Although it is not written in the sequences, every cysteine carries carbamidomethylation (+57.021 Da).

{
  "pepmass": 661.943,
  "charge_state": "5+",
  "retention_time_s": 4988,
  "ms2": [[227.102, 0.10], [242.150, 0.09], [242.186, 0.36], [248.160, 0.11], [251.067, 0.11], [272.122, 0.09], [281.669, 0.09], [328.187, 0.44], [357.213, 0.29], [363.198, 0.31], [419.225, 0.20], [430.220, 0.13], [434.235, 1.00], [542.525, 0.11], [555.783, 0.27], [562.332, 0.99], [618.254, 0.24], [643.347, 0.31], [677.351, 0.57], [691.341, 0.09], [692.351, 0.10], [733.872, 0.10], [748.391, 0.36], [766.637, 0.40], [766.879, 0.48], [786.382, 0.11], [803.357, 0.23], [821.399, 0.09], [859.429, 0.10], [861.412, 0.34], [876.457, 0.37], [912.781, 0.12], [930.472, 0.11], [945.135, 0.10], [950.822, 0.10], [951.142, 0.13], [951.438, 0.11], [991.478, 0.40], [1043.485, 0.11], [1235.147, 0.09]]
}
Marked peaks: 363.198 (y3) | 434.235 (y4) | 562.332 (y5) | 281.669 (y5++) | 677.351 (y6) | 748.391 (y7) | 876.457 (y8) | 991.478 (y9) | 912.781 (y23+++) | 242.186 (b2) | 357.213 (b3) | 859.429 (y8-NH3) | 430.220 (y8-NH3++) | 242.150 (int. LQ) | 328.187 (int. DVL)
Top hit: LKDVLLQVDDERRNAEQYKDQADKASTR as its M+1 isotope, probability 75% / LKDVLLQVDDERRN[+0.9840]AEQYKDQADKASTR, probability 5% / something else, probability 20%
The 1 Da shift has two readings: isotope or deamidation.
Observed mass: 3304.679 Da (M+1 peak)

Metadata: The sample was sourced from Homo sapiens. The sample: material: colon mucosa biopsy; clinical group: rheumatoid arthritis, gastrointestinal healthy; method: label-free LC-MS/MS, Q Exactive Plus, positive DDA. Digestion of the proteins employed trypsin. Tandem mass spectra were obtained by HCD.